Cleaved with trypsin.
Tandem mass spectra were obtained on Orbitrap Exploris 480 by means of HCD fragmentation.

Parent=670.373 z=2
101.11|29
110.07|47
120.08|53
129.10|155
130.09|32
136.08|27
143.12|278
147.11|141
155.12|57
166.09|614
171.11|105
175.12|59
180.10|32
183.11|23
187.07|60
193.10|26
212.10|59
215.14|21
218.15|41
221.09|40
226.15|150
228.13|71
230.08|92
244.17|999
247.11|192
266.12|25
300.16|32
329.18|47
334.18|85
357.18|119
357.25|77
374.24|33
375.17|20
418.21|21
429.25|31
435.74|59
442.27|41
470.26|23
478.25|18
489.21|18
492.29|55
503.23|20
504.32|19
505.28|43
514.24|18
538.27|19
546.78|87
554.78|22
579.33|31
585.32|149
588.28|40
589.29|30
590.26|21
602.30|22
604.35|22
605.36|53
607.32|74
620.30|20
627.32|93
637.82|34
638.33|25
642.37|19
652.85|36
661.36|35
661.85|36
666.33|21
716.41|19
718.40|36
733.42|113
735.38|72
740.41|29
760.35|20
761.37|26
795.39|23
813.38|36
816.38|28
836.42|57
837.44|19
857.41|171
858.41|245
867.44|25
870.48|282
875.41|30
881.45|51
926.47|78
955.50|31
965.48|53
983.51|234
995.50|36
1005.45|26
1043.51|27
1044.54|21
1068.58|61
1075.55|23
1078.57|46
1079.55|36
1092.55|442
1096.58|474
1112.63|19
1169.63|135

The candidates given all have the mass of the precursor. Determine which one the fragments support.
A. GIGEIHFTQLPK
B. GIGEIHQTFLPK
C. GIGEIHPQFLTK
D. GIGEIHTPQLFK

B; GIGEIHQTFLPK. Ion matches (b and y): 17 for A, 19 for B, 13 for C and 13 for D.

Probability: 0.99
Assigned peaks:
immonium K: 101.11
immonium H: 110.07
immonium F: 120.08
y1-H2O+: 129.10
y1-NH3+: 130.09
a2+: 143.12
y1+: 147.11
b2+: 171.11
int(GE): 187.07
y2-H2O+: 226.15
b3+: 228.13
y2+: 244.17
int(HQ): 266.12
int(IGE): 300.16
a4+: 329.18
b4+: 357.18
y3+: 357.25
y7++: 435.74
a5+: 442.27
b5+: 470.26
y8++: 492.29
y4+: 504.32
int(HQTF): 514.24
a6+: 579.33
y10++: 585.32
y5+: 605.36
b6+: 607.32
precursor-H2O++: 661.36
precursor-NH3++: 661.85
y6+: 733.42
b7+: 735.38
b8+: 836.42
y7+: 870.48
b9-H2O+: 965.48
a10+: 1068.58
b10-H2O+: 1078.57
b10-NH3+: 1079.55
b10+: 1096.58
y10+: 1169.63
Apparently also in the isolation window: VM[Oxidation]PNYNVMGVAK (2+), giving y2+ 218.15, b2+ 247.11, y4+ 374.24, y5+ 505.28, y6+ 604.35, y7+ 718.40, y8+ 881.45, y9+ 995.50, y10+ 1092.55